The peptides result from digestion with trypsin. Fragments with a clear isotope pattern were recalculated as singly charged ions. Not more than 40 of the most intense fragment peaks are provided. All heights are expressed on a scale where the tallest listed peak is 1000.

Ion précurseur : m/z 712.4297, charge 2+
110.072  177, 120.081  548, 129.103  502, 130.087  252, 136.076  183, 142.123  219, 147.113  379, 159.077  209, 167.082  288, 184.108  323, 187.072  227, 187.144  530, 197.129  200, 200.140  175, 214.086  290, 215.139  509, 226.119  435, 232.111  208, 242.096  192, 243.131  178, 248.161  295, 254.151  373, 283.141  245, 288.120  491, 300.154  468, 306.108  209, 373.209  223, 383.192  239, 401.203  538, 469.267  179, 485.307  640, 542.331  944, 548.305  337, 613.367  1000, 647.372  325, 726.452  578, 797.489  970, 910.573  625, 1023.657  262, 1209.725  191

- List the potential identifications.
  LTGELLALAGPQLK [confident, 99%]

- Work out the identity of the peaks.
    129.10 y1-18
  130.09 y1-17
  147.11 y1
  159.08 internal-TG
  187.07 internal-GE
  187.14 a2
  197.13 b2-18
  215.14 b2
  226.12 internal-PQ
  254.15 b3-18
  283.14 internal-GPQ
  288.12 internal-TGE
  300.15 internal-GEL
  373.21 a4
  383.19 b4-18
  401.20 b4
  485.31 y4
  542.33 y5
  613.37 y6
  647.37 y13-17^2
  726.45 y7
  797.49 y8
  910.57 y9
  1023.66 y10
  1209.73 y12

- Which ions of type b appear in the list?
  b2 and b4.